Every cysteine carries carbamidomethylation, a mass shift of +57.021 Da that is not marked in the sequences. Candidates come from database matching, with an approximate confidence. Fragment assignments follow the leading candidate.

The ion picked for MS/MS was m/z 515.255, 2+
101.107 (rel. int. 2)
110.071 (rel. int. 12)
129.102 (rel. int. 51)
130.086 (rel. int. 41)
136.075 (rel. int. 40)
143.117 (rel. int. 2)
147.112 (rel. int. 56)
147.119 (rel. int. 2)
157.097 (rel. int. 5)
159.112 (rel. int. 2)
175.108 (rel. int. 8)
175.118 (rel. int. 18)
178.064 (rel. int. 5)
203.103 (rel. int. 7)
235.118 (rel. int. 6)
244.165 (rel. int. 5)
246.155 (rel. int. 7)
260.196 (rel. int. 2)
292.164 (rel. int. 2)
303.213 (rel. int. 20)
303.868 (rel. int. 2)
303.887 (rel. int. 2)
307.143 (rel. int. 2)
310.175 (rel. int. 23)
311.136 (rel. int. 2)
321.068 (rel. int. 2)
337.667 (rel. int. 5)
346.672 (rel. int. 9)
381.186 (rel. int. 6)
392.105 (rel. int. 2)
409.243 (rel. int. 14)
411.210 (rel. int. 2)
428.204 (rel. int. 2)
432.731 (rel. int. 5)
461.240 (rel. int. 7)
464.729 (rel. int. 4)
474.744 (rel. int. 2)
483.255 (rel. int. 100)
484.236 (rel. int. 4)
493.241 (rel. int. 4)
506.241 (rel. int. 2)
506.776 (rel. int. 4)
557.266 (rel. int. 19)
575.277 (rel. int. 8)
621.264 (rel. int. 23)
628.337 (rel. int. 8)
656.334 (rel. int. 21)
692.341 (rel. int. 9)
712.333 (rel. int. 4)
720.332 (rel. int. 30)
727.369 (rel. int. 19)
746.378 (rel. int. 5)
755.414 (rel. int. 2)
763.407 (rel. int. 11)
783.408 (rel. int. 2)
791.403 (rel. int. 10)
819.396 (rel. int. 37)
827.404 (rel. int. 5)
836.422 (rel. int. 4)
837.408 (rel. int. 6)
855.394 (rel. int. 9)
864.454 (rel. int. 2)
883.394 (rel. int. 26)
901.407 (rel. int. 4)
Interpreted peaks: 147.112 y1; 310.175 y2; 409.243 y3; 827.404 y6; 464.729 y7^2+; 203.103 b2; 506.241 b4; 621.264 b5; 311.136 b5^2+; 720.332 b6; 883.394 b7; 129.102 y1-H2O; 130.086 y1-NH3; 292.164 y2-H2O; 763.407 y6-CH4SO; 864.454 y7-CH4SO; 432.731 y7-CH4SO^2+; 557.266 b5-CH4SO; 656.334 b6-CH4SO; 819.396 b7-CH4SO; 175.108 a2; 692.341 a6; 483.255 prec-CH4SO^2+; 101.107 immonium K; 136.075 immonium Y
Suggested sequence: TTM(+15.99)RDVYK
Conf.: 99%
Modifications: oxidation on M3
Chemical formula: C43H72N12O15S
Explained intensity: 71%
Organism: Homo sapiens
Neutral mass: 1028.495 Da
Residues the ladder does not order: M3-R4

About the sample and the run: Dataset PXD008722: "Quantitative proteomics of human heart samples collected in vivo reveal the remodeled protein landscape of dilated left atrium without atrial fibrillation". The specimen is from Homo sapiens. Recorded for this sample: material: right atrium biopsy; clinical group: mitral valve regurgitation; fraction: 12. Peptides were produced with trypsin as the protease. The instrument in this experiment was Q Exactive; ions were fragmented by HCD.